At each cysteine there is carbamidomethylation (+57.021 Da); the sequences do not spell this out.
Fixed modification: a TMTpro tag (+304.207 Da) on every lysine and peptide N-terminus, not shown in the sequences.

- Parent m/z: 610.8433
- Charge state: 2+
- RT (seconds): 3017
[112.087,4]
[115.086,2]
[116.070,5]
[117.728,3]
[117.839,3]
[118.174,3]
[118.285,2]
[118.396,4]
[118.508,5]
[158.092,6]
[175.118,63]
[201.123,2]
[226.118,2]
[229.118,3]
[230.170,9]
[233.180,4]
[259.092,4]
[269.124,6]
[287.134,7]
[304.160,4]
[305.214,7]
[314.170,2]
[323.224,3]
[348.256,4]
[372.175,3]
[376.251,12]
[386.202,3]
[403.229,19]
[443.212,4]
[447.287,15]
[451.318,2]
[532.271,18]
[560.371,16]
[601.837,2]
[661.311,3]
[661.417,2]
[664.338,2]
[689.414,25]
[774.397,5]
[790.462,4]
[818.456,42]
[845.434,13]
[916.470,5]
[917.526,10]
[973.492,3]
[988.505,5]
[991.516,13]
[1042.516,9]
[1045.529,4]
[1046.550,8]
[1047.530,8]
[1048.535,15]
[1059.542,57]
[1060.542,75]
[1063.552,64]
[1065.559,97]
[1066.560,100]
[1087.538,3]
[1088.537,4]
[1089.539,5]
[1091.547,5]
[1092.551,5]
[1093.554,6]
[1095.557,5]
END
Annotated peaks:
* 175.118 = y1+ +R
* 304.160 = y2+ +E
* 403.229 = y3+ +V
* 532.271 = y4+ +E
* 661.311 = y5+ +E
* 774.397 = y6+ +L
* 845.434 = y7+ +A
* 376.251 = b1+ +A
* 447.287 = b2+ +A
* 560.371 = b3+ +L
* 689.414 = b4+ +E
* 818.456 = b5+ +E
* 917.526 = b6+ +V
* 158.092 = y1-NH3+
* 287.134 = y2-NH3+
* 386.202 = y3-NH3+
* 348.256 = a1+
* 661.417 = a4+
* 790.462 = a5+
* 601.837 = prec-H2O++
* 314.170 = int(ALE)
* 372.175 = int(LEE)
* 443.212 = int(ALEE)
* 112.087 = imm R-NH3
* 305.214 = cleaved tag
Peptide candidates:
1) AALEEVER: secure, 99%
Calculated monoisotopic mass: 1219.6733 Da; Explained intensity: 34%; Bonds covered: 7 of 7; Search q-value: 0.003; Protein: Plectin (PLEC, Q15149); Protein's organism: Homo sapiens; Observed mass: 1219.672 Da; Order taken from the database: none

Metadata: The analysed material came from Homo sapiens. The proteins had been digested by trypsin. These are HCD spectra acquired on Orbitrap Exploris 480.